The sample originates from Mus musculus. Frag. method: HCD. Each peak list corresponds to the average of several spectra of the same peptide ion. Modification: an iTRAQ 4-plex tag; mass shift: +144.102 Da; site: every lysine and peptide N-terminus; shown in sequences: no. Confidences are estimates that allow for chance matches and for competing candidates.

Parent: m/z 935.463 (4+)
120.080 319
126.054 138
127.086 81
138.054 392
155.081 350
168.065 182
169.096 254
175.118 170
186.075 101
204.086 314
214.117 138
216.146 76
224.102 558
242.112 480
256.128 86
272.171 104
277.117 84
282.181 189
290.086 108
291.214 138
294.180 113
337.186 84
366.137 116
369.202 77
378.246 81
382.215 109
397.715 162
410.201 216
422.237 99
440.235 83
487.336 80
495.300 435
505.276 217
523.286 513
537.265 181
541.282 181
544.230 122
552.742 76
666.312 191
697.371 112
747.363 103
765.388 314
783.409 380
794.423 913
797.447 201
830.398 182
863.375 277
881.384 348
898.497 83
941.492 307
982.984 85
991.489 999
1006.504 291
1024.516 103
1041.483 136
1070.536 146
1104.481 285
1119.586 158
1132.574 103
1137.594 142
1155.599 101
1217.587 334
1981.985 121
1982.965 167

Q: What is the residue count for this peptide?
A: It contains 35 residues.

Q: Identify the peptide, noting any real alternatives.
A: APS(+79.97)LSSNPGSLPGSPALPPVQDEVFEFPGVTAGHR (prob. 0.95)

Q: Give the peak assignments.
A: 120.080 = Imm-F | 127.086 = int(PG-CO) | 155.081 = int(PG) | 169.096 = int(PA) | 175.118 = y1 | 216.146 = b1 | 224.102 = int(PGS-H2O) | 242.112 = int(PGS) | 256.128 = int(SPA) | 277.117 = int(FE) | 282.181 = int(PAL) | 294.180 = int(PPV) | 369.202 = y3 | 382.215 = b3-H3PO4 | 397.715 = y8 2+ | 410.201 = int(PGSPA) | 422.237 = int(PPVQ) | 440.235 = y4 | 495.300 = b4-H3PO4 | 523.286 = int(PGSPAL) | 537.265 = int(PPVQD) | 541.282 = y5 | 666.312 = int(PPVQDE) | 697.371 = y7 | 783.409 = b7-H3PO4 | 794.423 = y8 | 863.375 = b7-H2O | 881.384 = b7 | 941.492 = y9 | 991.489 = y18 2+ | 1024.516 = b10-H3PO4 | 1070.536 = y10 | 1104.481 = b10-H2O | 1137.594 = b11-H3PO4 | 1981.985 = y18 | 1982.965 = y18 iso1

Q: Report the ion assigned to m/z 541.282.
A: The ion y5 accounts for m/z 541.282: the last 5 residues (TAGHR), charge 1+.

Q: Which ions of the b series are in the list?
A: b1 and b7.